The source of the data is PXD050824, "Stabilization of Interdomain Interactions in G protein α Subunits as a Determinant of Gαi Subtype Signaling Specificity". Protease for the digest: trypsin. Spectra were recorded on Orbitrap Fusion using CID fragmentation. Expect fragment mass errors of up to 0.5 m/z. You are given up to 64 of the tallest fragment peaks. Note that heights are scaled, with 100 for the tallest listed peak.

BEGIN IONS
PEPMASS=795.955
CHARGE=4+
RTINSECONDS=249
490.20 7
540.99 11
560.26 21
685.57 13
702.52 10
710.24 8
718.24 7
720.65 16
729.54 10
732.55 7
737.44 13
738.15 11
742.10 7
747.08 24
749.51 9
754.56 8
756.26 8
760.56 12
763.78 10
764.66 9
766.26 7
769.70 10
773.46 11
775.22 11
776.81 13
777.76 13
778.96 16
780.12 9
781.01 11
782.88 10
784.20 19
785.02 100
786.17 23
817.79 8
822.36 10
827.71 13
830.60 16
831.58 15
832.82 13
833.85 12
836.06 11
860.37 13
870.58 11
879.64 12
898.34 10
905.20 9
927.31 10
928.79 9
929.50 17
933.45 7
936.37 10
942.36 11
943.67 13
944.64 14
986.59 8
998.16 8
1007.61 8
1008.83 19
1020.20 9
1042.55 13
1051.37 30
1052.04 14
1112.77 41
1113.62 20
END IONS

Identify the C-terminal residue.
That is arginine (R).

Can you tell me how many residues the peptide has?
Its length is 24 residues.

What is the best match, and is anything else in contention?
* [+229.1629]-QLVDAQK[+229.1629]ENSVSITEHLQVITTLR	firm, 99%

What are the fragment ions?
b15++ 1051.37; y7+ 830.60; y8+ 943.67; b12++ 879.64; b11++ 836.06; y6+ 702.52; b14++ 986.59; y13++ 756.26; y4+ 490.20

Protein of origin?
Ankycorbin (RAI14, Q9P0K7), residues 718 to 741.